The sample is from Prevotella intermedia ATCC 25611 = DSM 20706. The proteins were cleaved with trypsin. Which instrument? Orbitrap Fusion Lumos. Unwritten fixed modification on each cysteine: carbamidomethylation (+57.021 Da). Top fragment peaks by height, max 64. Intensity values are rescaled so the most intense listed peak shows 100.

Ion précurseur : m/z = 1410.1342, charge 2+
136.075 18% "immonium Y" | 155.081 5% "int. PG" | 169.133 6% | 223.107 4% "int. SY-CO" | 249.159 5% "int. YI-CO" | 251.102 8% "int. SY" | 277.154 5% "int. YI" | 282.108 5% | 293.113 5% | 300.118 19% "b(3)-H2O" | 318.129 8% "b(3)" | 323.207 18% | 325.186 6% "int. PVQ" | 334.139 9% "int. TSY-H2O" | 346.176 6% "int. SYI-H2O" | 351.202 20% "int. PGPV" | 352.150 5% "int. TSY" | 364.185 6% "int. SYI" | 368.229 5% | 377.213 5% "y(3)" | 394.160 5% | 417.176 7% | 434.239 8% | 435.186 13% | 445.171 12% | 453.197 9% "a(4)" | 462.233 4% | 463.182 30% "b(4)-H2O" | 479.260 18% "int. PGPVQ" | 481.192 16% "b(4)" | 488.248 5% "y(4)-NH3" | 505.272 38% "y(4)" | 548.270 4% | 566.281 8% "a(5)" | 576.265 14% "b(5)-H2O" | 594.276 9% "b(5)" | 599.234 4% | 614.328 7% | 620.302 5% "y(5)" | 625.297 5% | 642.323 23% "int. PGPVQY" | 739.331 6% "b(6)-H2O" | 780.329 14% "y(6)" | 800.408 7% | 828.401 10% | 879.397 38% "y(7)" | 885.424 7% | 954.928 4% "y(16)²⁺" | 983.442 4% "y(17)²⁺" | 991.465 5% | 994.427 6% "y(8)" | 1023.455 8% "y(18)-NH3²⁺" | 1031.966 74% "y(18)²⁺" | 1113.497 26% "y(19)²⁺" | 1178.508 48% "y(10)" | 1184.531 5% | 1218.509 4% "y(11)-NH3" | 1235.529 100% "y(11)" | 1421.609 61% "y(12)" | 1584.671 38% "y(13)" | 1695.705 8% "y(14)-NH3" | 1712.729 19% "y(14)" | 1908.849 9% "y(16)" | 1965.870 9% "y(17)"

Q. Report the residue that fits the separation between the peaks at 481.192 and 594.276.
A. The gap is 113.084, which matches leucine or isoleucine (L/I), residue mass 113.084.

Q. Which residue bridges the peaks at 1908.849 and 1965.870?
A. The distance between the peaks is 57.021, which fits the residue mass of glycine (G), 57.021.

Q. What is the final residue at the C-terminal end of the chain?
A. Residue: arginine (R).

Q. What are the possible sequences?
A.
1) ETSYIYPGPVQYWGPSDVCDQTTR [99%]

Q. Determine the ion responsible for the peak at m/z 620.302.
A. m/z 620.302: y(5), the last 5 residues (DQTTR), charge 1+.

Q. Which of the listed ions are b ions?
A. b3, b4 and b5.

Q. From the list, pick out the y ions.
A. y3, y4, y5, y6, y7, y8, y10, y11, y12, y13, y14, y16, y17, y18 and y19.